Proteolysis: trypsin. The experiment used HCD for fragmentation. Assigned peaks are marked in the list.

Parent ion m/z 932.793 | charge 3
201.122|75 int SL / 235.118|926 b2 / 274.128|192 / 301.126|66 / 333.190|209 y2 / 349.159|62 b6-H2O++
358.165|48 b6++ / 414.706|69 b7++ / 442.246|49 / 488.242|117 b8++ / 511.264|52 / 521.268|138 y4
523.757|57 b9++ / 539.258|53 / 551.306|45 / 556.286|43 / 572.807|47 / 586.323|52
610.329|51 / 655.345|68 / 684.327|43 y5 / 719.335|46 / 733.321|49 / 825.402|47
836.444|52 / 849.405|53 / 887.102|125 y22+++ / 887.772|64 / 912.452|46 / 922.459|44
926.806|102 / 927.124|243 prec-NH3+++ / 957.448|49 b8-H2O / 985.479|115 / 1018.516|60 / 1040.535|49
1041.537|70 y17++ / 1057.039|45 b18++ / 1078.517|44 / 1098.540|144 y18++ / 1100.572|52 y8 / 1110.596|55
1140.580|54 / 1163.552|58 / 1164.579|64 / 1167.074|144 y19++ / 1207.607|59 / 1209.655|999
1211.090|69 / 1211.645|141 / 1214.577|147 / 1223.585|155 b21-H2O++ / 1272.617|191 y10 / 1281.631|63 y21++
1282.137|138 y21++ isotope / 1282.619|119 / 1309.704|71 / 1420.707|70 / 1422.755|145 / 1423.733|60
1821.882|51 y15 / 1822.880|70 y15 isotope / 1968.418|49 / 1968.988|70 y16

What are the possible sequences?
HPTQHNLFAMSLFGDRIFYSTWK - 99%